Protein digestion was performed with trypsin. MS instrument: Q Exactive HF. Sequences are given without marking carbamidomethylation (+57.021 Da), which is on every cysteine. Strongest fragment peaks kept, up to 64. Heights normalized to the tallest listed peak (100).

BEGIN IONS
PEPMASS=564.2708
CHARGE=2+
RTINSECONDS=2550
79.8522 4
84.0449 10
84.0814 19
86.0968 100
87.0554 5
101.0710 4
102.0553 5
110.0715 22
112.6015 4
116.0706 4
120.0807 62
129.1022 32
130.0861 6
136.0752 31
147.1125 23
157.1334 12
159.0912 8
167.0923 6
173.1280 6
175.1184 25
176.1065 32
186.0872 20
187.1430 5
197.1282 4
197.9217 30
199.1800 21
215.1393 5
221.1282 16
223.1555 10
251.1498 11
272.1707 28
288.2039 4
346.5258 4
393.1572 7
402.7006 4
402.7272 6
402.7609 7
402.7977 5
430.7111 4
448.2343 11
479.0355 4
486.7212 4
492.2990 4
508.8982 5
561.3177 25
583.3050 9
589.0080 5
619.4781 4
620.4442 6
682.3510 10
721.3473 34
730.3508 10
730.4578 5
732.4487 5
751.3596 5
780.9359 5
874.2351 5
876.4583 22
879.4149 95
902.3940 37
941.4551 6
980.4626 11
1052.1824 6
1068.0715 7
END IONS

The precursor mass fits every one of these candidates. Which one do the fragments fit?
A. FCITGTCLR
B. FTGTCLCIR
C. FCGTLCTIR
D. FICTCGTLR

Final answer: B, FTGTCLCIR. Ion types: b and y; matched: 4 for A, 7 for B, 3 for C and 3 for D.

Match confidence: 99%
Identified fragments:
86.0968 → imm(L/I)
120.0807 → imm(F)
175.1184 → y_1
221.1282 → a_2
288.2039 → y_2
402.7006 → y_6-18^2
448.2343 → y_3
561.3177 → y_4
721.3473 → y_5
879.4149 → y_7
980.4626 → y_8